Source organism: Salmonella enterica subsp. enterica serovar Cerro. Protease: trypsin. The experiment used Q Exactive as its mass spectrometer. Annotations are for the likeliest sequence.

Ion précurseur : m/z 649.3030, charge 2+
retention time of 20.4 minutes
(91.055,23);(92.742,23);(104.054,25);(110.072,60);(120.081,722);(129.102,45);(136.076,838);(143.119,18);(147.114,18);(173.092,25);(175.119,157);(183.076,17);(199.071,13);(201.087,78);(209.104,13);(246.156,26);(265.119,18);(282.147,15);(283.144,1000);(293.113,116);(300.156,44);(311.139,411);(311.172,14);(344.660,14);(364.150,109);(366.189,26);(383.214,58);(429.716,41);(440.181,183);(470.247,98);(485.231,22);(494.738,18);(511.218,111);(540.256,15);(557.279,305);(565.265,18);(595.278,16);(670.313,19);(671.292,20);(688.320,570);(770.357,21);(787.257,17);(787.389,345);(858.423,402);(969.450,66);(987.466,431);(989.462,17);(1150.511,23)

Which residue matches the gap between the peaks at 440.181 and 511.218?
The step is 71.037; alanine (A) has residue mass 71.037 and matches it.

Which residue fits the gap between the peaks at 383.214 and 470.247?
A gap of 87.033 fits serine (S), residue mass 87.032.

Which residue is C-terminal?
R, arginine.

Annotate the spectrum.
175.12 y1 | 246.16 y2 | 383.21 y3 | 470.25 y4 | 557.28 y5 | 688.32 y6 | 344.66 y6++ | 787.39 y7 | 858.42 y8 | 429.72 y8++ | 987.47 y9 | 311.14 b2 | 440.18 b3 | 511.22 b4 | 366.19 y3-NH3 | 540.26 y5-NH3 | 670.31 y6-H2O | 671.29 y6-NH3 | 770.36 y7-NH3 | 969.45 y9-H2O | 485.23 y9-H2O++ | 283.14 a2 | 173.09 internal-EA-CO | 183.08 internal-EA-H2O | 201.09 internal-EA | 209.10 internal-HA | 265.12 internal-YE-CO | 282.15 internal-EAV-H2O | 293.11 internal-YE | 300.16 internal-EAV | 364.15 internal-YEA | 104.05 immonium M | 110.07 immonium H | 120.08 immonium F | 136.08 immonium Y

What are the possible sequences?
FYEAVMSSHAR
Assignment confidence: confident

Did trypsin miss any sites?
No missed cleavages.

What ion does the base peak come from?
The signal at m/z 283.144 corresponds to a2, namely the first 2 residues (FY), charge 1+, minus CO.

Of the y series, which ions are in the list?
y1, y2, y3, y4, y5, y6, y7, y8 and y9.

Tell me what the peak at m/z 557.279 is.
Assignment for m/z 557.279: y5, i.e. the last 5 residues (SSHAR), charge 1+.